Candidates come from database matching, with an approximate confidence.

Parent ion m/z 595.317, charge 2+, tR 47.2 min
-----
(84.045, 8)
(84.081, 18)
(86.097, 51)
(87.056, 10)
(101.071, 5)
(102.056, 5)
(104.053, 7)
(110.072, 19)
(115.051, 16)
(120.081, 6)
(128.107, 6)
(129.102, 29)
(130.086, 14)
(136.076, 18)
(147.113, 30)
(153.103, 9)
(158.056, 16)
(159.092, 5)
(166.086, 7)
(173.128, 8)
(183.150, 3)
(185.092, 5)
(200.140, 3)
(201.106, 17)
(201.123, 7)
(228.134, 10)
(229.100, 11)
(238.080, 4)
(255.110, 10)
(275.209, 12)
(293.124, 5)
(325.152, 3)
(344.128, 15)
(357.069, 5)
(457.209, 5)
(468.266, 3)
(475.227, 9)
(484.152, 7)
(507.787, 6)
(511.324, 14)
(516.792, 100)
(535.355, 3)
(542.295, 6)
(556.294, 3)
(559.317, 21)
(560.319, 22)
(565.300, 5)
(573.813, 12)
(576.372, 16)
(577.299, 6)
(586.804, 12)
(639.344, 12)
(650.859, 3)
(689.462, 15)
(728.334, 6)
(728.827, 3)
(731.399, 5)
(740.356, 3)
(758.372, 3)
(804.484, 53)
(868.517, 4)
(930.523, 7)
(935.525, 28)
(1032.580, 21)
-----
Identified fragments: 84.081 (Imm-K-NH3) | 86.097 (Imm-L/I) | 87.056 (Imm-N) | 104.053 (Imm-M) | 129.102 (y1-H2O) | 130.086 (y1-NH3) | 147.113 (y1) | 158.056 (b1) | 173.128 (int LS-CO) | 201.106 (int PM-CO) | 201.123 (int LS) | 229.100 (int PM) | 238.080 (b2-NH3) | 255.110 (b2) | 275.209 (y2) | 344.128 (int PMD) | 457.209 (int PMDL) | 468.266 (y8(2+)) | 484.152 (b4-NH3) | 507.787 (y9-H2O(2+)) | 516.792 (y9(2+)) | 576.372 (y5) | 586.804 (precursor-NH3(2+)) | 689.462 (y6) | 804.484 (y7) | 935.525 (y8) | 1032.580 (y9)
Call: [Carbamyl]-NPMDLSTIKK - 99%
Protein match: Transcription intermediary factor 1-alpha (TRIM24, O15164) | Residues: 941-950 | Protein's organism: Homo sapiens | Residues whose order the peaks leave open: S6-I8

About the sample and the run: The specimen is from Homo sapiens. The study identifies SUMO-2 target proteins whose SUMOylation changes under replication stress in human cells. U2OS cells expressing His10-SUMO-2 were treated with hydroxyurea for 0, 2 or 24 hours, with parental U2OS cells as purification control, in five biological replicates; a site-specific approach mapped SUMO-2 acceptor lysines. Sample conditions: strain: U2OS; treatment: hydroxyurea; time: 2 h; extract: His10-SUMO-2 conjugate purification (denaturing). Peptides were produced with trypsin as the protease. Frag. method: HCD.